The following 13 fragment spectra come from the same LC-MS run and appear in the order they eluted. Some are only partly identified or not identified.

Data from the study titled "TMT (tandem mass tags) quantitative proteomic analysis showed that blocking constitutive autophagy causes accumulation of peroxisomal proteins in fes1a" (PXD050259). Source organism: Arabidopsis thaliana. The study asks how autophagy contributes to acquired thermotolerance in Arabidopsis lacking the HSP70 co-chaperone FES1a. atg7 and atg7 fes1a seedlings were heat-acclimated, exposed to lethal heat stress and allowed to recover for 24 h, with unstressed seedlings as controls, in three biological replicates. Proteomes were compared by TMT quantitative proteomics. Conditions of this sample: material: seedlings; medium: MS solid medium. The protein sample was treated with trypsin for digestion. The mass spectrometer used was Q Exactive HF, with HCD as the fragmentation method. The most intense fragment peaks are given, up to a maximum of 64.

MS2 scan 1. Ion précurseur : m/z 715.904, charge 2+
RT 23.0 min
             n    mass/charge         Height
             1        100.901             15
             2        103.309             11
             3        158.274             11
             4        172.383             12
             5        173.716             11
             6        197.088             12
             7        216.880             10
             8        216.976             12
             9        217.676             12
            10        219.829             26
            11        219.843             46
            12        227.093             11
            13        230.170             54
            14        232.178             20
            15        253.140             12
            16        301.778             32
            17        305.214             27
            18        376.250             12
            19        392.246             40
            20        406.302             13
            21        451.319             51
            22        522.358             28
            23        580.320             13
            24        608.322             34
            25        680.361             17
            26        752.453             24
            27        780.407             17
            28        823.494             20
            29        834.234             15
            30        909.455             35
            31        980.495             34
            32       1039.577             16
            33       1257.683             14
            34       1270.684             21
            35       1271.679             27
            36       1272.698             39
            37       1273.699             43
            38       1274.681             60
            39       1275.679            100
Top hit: (+304.21)-SSEATEAK(+304.21) - 80%; or other - 20%
Annotation: 305.21 -> whole tag; 392.25 -> b1; 451.32 -> y1; 522.36 -> y2; 580.32 -> a3; 608.32 -> b3; 752.45 -> y4; 780.41 -> b5; 823.49 -> y5; 909.46 -> b6; 980.50 -> b7; 1039.58 -> y7

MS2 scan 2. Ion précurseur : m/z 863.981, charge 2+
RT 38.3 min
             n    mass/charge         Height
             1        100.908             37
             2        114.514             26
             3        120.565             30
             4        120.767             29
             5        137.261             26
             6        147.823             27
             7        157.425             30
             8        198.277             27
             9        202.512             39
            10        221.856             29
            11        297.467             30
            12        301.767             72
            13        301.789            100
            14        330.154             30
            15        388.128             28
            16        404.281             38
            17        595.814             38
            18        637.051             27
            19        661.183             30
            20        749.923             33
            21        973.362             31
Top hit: no reliable match

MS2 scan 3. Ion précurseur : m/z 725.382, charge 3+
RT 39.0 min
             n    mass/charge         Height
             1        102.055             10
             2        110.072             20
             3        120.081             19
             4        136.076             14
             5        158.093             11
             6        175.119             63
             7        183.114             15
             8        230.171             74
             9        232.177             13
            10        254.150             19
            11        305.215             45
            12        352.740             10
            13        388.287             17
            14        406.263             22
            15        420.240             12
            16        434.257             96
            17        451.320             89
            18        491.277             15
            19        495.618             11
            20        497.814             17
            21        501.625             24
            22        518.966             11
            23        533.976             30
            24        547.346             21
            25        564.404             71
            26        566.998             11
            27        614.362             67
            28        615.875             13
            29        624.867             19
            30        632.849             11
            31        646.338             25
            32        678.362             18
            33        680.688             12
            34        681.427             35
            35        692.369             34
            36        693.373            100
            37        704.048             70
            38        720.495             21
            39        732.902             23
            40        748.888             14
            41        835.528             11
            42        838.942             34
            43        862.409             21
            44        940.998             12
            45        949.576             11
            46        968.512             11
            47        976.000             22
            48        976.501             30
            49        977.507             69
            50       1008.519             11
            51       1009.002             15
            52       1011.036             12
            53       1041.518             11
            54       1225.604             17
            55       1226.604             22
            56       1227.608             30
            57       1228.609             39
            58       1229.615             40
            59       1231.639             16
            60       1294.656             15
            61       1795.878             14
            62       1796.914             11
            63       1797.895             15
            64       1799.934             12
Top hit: (+304.21)-EPDTDK(+304.21)SDSVGM(+15.99)LR - 60%; or other - 40%
Annotation: 102.06 -> imm. E; 158.09 -> y1-NH3; 175.12 -> y1; 305.22 -> whole tag; 406.26 -> a1; 434.26 -> b1; 614.36 -> y6-CH4SO; 646.34 -> b3; 678.36 -> y6; 704.05 -> precursor-CH4SO+++; 748.89 -> b8++; 862.41 -> b5

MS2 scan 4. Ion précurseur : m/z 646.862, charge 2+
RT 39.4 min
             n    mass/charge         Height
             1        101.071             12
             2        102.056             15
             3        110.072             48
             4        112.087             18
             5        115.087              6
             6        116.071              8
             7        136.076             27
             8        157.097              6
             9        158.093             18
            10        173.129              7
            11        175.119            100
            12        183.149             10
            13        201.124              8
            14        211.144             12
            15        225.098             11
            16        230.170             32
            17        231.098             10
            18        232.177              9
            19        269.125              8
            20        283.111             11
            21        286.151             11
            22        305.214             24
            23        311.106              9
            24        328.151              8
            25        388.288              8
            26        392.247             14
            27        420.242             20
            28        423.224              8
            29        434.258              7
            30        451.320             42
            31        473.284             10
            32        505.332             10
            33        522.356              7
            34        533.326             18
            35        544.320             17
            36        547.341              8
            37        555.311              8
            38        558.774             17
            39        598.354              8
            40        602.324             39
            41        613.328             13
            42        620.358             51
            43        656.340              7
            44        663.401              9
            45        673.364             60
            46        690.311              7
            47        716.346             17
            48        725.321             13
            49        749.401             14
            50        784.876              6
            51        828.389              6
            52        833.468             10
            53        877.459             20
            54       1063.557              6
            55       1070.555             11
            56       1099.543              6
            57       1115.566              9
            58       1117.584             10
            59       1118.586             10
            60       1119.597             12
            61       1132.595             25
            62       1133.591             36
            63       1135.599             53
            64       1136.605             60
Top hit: (+304.21)-SLDEQLQR - 90%
Formula: C48[13C]7H94N14[15N]2O19; Bonds covered: 6 of 7; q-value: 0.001
Annotation: 101.07 -> imm. Q; 102.06 -> imm. E; 112.09 -> imm. R-NH3; 158.09 -> y1-NH3; 175.12 -> y1; 286.15 -> y2-NH3; 305.21 -> whole tag; 392.25 -> b1; 505.33 -> b2; 544.32 -> y4; 620.36 -> b3; 656.34 -> y5-NH3; 673.36 -> y5; 749.40 -> b4; 877.46 -> b5

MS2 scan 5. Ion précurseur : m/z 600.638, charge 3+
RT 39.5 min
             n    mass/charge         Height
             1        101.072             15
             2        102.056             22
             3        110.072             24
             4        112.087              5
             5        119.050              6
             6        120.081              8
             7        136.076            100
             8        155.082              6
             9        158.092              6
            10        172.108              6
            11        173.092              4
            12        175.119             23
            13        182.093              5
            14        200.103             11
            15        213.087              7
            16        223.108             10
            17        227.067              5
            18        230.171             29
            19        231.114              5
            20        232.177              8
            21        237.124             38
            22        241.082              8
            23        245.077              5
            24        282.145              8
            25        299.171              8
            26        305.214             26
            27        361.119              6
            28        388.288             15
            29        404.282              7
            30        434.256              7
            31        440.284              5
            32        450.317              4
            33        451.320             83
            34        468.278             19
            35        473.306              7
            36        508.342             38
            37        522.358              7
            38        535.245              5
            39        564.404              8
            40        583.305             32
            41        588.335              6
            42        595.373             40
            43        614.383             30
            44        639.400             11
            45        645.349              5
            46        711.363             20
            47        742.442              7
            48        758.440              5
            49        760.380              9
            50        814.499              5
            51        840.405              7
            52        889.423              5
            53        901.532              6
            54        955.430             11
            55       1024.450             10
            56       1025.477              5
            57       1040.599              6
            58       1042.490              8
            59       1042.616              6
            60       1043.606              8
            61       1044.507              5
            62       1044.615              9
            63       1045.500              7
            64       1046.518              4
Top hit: (+304.21)-YDQEDSYSGK(+304.21) - 99%
Formula: C66[13C]14H120N14[15N]4O28; Bonds covered: 9 of 9; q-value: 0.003
Annotation: 101.07 -> imm. Q; 102.06 -> imm. E; 136.08 -> imm. Y; 227.07 -> internal-ED-H2O; 245.08 -> internal-ED; 305.21 -> whole tag; 440.28 -> a1; 451.32 -> y1; 468.28 -> b1; 508.34 -> y2; 583.31 -> b2; 595.37 -> y3; 711.36 -> b3; 758.44 -> y4; 840.41 -> b4; 955.43 -> b5; 1024.45 -> b6-H2O

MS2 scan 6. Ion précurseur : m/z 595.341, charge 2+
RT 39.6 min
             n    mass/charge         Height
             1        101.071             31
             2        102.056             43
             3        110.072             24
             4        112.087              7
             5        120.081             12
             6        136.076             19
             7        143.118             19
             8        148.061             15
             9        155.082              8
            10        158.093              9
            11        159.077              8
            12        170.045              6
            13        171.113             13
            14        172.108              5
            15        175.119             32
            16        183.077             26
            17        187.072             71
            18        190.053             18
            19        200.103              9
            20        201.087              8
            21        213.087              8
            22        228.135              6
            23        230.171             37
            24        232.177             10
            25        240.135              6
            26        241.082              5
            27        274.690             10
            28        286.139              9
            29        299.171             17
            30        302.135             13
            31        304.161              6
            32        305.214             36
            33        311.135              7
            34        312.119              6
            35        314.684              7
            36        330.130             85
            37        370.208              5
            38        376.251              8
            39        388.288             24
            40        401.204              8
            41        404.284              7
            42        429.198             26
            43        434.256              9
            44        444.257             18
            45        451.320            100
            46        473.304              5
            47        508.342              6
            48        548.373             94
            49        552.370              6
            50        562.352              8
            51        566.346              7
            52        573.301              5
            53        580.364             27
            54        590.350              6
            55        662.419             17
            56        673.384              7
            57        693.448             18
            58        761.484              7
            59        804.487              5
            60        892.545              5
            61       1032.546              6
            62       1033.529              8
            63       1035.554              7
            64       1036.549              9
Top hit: (+42.01)-TGEVVNPK(+304.21) - 90%
Formula: C46[13C]7H89N11[15N]2O17; Bonds covered: 6 of 7; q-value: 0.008
Annotation: 102.06 -> imm. E; 183.08 -> b2-H2O; 201.09 -> b2; 286.14 -> internal-GEV; 302.14 -> a3; 305.21 -> whole tag; 312.12 -> b3-H2O; 330.13 -> b3; 401.20 -> a4; 429.20 -> b4; 451.32 -> y1; 548.37 -> y2; 662.42 -> y3; 761.48 -> y4

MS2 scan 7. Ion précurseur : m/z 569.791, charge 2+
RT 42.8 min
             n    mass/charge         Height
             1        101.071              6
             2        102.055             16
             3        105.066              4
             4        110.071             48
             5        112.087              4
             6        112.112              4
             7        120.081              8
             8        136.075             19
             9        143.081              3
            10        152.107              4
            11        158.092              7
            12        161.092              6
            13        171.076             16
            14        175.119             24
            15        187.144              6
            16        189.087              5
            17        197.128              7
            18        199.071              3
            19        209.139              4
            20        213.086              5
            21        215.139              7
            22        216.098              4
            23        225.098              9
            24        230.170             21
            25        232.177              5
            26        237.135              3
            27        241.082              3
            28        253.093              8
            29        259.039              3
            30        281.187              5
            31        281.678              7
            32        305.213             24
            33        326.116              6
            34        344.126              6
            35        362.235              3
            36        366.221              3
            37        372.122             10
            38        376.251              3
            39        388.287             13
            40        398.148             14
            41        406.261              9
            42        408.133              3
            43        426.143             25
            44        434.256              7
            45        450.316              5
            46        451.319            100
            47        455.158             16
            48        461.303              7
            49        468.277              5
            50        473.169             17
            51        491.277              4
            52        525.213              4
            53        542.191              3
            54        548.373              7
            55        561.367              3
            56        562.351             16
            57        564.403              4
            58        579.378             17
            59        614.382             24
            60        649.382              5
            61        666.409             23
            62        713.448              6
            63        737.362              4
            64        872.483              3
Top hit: unassigned

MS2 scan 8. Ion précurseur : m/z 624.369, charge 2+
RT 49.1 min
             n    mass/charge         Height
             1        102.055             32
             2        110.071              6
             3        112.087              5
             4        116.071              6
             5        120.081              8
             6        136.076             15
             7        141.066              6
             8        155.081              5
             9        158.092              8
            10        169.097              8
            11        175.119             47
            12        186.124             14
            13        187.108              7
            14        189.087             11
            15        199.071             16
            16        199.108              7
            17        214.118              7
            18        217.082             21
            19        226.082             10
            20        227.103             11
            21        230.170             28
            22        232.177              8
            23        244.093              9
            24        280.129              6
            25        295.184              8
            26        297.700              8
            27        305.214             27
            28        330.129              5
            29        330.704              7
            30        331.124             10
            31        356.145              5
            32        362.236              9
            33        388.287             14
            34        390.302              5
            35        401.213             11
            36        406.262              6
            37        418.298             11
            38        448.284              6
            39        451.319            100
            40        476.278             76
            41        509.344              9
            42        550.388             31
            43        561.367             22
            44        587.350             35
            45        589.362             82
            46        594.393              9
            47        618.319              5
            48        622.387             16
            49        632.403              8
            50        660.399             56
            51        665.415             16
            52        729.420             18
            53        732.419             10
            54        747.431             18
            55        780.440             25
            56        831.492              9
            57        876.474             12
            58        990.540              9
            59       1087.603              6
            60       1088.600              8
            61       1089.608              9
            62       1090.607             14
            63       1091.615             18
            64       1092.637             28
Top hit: (+304.21)-IQDAVIER - 80%; or other - 20%
Annotation: 102.06 -> imm. E; 112.09 -> imm. R-NH3; 158.09 -> y1-NH3; 175.12 -> y1; 305.21 -> whole tag; 390.30 -> a1; 418.30 -> b1; 587.35 -> y5; 732.42 -> b4; 831.49 -> b5
Probably mixed in: (+304.21)-GNLASENVDDVK(+304.21), 3+, precursor 623.68. Ions: 451.32 -> y1; 476.28 -> b2; 550.39 -> y2; 589.36 -> b3; 660.40 -> b4; 665.42 -> y3; 747.43 -> b5; 780.44 -> y4; 876.47 -> b6

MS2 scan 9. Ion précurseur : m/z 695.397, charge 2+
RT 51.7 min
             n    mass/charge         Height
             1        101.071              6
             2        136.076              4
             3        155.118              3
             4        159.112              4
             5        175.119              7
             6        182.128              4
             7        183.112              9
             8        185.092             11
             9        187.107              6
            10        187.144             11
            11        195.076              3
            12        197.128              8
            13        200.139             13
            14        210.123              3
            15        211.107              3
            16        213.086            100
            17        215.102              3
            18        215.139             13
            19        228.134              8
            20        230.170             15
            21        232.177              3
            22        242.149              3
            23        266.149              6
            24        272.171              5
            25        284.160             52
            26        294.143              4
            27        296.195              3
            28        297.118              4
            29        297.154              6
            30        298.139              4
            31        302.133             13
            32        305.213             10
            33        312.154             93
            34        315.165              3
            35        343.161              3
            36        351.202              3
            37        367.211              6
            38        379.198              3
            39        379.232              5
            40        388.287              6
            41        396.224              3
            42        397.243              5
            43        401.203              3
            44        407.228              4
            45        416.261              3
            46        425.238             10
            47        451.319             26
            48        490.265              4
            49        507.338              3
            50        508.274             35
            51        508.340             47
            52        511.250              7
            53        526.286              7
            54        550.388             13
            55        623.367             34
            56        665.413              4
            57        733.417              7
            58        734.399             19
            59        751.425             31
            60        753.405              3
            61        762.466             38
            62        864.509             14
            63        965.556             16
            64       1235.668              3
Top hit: not identified

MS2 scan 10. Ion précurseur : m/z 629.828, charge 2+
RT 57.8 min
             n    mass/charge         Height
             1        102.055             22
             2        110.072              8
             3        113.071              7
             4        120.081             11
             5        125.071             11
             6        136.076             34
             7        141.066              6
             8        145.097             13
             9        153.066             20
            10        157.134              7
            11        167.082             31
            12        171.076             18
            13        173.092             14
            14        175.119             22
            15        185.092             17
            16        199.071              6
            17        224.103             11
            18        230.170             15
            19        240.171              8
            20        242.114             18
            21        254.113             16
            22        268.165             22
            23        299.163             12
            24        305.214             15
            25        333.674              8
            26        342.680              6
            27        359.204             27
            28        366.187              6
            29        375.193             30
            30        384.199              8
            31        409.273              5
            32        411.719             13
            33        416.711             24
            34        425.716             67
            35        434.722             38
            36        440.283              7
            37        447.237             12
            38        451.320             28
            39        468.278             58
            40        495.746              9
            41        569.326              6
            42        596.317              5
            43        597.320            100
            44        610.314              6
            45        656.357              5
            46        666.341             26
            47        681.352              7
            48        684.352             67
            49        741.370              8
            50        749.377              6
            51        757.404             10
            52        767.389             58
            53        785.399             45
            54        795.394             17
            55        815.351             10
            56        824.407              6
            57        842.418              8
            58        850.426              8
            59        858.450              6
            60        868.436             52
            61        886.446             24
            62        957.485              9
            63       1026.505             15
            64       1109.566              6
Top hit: no reliable match

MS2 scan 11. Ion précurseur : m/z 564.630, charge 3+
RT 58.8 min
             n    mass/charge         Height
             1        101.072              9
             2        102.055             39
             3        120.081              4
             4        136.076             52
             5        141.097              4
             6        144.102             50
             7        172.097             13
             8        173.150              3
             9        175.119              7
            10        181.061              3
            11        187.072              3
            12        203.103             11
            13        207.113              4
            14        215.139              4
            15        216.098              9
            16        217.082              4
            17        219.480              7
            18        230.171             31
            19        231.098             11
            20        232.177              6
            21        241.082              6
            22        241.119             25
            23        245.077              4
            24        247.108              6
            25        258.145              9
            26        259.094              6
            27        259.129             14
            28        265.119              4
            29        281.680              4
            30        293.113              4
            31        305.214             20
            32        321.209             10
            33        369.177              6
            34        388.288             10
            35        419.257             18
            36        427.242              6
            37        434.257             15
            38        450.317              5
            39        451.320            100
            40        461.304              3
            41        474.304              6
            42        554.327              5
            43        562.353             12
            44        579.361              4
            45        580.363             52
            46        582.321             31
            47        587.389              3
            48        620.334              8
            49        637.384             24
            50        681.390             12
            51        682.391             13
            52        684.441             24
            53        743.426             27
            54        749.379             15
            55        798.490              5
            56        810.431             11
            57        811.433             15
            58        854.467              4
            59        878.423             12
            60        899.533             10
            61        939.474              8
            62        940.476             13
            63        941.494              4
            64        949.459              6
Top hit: (+304.21)-EWEEAYEK(+304.21) - 98%
Formula: C65[13C]14H116N12[15N]4O24; Bonds covered: 7 of 7; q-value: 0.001
Annotation: 102.06 -> imm. E; 136.08 -> imm. Y; 281.68 -> y2-H2O++; 305.21 -> whole tag; 434.26 -> b1; 451.32 -> y1; 562.35 -> y2-H2O; 580.36 -> y2; 620.33 -> b2; 743.43 -> y3; 749.38 -> b3; 878.42 -> b4; 949.46 -> b5

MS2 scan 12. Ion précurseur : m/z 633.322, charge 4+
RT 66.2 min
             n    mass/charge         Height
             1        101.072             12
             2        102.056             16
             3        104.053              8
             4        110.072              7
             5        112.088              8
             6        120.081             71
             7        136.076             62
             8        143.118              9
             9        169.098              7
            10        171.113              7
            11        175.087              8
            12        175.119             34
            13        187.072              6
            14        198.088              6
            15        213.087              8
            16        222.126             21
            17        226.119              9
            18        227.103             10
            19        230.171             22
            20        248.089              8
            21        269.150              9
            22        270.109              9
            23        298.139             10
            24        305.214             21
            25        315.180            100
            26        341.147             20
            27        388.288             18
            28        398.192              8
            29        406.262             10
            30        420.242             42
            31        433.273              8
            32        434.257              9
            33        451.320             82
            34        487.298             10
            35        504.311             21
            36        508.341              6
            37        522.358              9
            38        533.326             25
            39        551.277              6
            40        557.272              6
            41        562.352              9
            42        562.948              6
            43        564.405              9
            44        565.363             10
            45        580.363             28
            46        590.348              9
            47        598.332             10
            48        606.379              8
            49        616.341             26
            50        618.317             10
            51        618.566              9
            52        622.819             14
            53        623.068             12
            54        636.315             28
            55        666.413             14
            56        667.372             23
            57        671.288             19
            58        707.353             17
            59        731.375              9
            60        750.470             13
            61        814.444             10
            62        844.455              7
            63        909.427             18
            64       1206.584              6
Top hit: unknown

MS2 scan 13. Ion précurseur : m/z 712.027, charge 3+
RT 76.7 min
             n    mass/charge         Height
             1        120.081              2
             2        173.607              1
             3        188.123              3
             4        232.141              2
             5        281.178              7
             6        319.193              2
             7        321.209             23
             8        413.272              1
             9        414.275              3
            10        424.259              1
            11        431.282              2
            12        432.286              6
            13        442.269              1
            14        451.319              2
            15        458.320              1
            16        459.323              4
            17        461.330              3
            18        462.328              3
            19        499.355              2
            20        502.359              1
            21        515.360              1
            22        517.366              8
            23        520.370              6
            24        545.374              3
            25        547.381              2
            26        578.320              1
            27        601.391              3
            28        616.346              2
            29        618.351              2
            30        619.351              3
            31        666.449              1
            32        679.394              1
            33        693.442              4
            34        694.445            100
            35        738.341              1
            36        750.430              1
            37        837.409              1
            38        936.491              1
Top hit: unidentified